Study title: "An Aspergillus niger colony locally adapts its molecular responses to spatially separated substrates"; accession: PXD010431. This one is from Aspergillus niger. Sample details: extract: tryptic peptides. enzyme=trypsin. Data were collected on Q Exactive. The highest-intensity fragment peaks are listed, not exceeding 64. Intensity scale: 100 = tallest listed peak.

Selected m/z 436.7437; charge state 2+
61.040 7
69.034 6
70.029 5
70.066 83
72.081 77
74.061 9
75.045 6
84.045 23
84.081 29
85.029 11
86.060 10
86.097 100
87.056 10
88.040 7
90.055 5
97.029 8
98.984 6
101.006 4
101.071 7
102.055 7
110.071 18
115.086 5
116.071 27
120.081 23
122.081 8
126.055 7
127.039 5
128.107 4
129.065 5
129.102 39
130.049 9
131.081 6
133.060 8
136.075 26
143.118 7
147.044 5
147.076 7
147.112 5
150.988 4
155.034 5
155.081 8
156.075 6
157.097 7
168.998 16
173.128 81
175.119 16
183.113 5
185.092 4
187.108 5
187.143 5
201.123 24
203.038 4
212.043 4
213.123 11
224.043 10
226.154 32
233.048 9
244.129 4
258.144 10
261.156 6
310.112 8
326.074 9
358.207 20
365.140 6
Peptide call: unassigned